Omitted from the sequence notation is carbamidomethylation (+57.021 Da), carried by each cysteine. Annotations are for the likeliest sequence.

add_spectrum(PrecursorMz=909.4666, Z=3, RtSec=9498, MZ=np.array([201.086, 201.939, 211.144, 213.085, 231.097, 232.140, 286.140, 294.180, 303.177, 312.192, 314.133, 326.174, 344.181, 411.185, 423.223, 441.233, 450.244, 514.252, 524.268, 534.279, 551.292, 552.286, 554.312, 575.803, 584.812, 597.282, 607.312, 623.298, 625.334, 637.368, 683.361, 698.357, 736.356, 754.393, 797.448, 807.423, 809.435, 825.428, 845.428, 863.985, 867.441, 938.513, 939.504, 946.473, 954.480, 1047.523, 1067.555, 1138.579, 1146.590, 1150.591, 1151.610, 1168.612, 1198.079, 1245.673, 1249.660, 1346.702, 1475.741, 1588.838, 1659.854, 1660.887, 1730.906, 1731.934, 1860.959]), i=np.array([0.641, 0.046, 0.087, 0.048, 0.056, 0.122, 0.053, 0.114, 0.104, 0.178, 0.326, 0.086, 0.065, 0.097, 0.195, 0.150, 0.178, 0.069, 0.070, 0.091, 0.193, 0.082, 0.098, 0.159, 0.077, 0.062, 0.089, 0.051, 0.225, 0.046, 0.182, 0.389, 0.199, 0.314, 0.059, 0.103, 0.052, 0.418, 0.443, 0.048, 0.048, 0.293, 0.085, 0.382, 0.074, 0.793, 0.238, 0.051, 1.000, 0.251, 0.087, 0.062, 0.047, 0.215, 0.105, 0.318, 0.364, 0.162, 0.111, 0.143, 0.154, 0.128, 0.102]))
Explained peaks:
mz,ion
201.086,internal-AE
211.144,internal-PL
213.085,internal-TE-H2O
231.097,internal-TE
232.140,y2
286.140,a3
294.180,internal-PLT-H2O
303.177,y3
312.192,internal-PLT
314.133,b3
344.181,internal-LTE
411.185,b4
423.223,y7++
441.233,internal-EPLT
450.244,y4
524.268,b5
551.292,y5
554.312,internal-PLTEL
607.312,b6-H2O
683.361,internal-PLTELE
698.357,y6
736.356,b7-H2O
845.428,y7
867.441,b8
946.473,y8
1047.523,y9
1146.590,y10
1245.673,y11
1346.702,y12
1475.741,y13
1588.838,y14
1659.854,y15
1730.906,y16
ID: (+42.01)-AAEPLTELEAAIETVVTTFFTFAGR
Reliability: high, 99%
Mods: acetylation on the N-terminus
Calculated monoisotopic mass: 2725.3851 Da
Backbone bonds with an ion: 19 of 24
Stretches of unproven order: A1-E3, T6-L8, G24-R25

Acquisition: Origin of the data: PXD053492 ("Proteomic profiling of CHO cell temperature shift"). The biological source of the sample is Cricetulus griseus. Digestion: trypsin. Instrument: Orbitrap Eclipse (fragmentation by HCD).